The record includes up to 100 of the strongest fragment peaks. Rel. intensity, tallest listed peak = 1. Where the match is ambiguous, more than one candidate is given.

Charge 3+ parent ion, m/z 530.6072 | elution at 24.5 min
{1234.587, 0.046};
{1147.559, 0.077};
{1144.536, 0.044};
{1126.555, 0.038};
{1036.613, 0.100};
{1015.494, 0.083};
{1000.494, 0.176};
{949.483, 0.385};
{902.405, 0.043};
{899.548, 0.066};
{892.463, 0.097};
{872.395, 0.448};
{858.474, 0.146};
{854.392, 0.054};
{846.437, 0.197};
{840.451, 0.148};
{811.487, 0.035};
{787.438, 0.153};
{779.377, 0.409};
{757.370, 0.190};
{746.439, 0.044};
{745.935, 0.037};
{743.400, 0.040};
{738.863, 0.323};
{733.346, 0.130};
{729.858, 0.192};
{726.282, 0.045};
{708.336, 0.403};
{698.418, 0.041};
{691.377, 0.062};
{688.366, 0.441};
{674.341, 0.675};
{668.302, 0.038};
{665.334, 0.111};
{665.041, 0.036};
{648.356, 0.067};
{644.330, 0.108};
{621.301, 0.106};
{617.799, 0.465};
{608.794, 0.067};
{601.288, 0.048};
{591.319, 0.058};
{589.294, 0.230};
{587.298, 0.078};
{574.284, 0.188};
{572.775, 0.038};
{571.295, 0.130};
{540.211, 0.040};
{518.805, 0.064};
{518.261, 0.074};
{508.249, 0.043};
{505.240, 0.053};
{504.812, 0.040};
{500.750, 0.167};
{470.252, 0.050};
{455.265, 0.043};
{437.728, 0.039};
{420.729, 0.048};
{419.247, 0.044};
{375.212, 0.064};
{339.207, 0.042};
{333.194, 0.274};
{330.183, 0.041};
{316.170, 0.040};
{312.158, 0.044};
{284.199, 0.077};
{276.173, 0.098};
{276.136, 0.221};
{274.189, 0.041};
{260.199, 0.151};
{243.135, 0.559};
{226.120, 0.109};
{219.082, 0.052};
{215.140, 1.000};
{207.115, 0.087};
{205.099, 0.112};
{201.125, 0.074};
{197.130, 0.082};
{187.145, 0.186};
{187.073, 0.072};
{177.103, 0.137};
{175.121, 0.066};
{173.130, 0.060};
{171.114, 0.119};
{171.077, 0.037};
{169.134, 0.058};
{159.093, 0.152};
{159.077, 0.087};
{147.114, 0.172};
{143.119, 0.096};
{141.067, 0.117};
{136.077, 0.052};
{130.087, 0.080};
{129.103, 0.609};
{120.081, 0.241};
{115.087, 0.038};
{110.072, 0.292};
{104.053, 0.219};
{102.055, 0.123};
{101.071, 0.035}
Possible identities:
1. LELSFKDGETHWK - 99%
Modified residues: none
Mass error: +7.0 ppm
Explained intensity: 51%
Measured neutral mass: 1588.800 Da
Termini: one end was not made by the enzyme
Fragment assignments: 147.114 is y1+ +K; 333.194 is y2+ +W; 470.252 is y3+ +H; 757.370 is y6+ +GET; 872.395 is y7+ +D; 1000.494 is y8+ +K; 500.750 is y8++; 1147.559 is y9+ +F; 574.284 is y9++; 1234.587 is y10+ +S; 617.799 is y10++; 674.341 is y11++ +L; 738.863 is y12++ +E; 243.135 is b2+ +LE; 129.103 is y1-H2O+; 130.087 is y1-NH3+; 316.170 is y2-NH3+; 854.392 is y7-H2O+; 608.794 is y10-H2O++; 665.334 is y11-H2O++; 729.858 is y12-H2O++; 215.140 is a2+; 159.077 is internal GE-CO; 173.130 is internal LS-CO; 187.073 is internal GE; 201.125 is internal LS; 276.173 is internal FK; 102.055 is imm(E); 110.072 is imm(H); 120.081 is imm(F); 159.093 is imm(W)

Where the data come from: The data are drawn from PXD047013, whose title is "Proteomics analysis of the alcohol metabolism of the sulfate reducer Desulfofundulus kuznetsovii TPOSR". The sample derives from Desulfofundulus sp. TPOSR. Recorded for this sample: strain: TPOSR (DSM 110707); genome: GCF_011393055.1; material: cells; treatment: methanol (20 mM) as electron donor; time: mid-exponential phase. The protease used was trypsin. The fragmentation method was HCD, and the measurements were made on Orbitrap Exploris 480.